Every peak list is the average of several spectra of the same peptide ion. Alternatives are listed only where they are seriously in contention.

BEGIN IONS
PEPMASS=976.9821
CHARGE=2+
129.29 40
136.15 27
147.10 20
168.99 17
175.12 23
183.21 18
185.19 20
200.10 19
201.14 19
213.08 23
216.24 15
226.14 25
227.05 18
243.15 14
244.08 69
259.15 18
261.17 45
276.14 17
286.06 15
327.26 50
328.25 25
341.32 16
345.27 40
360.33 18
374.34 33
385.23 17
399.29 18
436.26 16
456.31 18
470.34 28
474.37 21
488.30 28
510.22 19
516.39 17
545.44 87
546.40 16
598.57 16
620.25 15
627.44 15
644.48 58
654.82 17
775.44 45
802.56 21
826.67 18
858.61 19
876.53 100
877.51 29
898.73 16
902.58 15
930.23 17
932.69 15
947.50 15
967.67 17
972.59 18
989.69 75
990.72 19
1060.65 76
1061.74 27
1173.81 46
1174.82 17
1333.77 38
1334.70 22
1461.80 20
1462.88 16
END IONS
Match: NETFQC[Carbamidomethyl]LALTMVGNIGGK
Match confidence: firm, 99%
Formula: C83H137N23O27S2
Calculated mass: 1951.9496 Da
Matched intensity: 66%
Bond coverage: 15 of 17
Order not fixed by the main ion series: N1-E2
Annotation: {"876.53": "y9", "545.44": "y6", "1060.65": "y11", "989.69": "y10", "244.08": "b2", "644.48": "y7", "327.26": "b3-18", "1173.81": "y12", "775.44": "y8", "261.17": "y3", "345.27": "b3", "129.29": "y1-18", "1333.77": "y13", "374.34": "y4", "877.51": "y9 iso1", "470.34": "y5-18", "488.30": "y5", "1061.74": "y11 iso1", "226.14": "b2-18", "1334.70": "y13 iso1", "147.10": "y1", "1461.80": "y14", "990.72": "y10 iso1", "972.59": "y10-17", "1174.82": "y12 iso1", "546.40": "y6 iso1", "1462.88": "y14 iso1", "947.50": "b8-17", "216.24": "a2", "620.25": "b5", "627.44": "y7-17", "243.15": "y3-18"}

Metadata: The origin of the sample is Zea mays. Fragmentation = HCD. The fragment scans are low resolution (about ±0.5 m/z).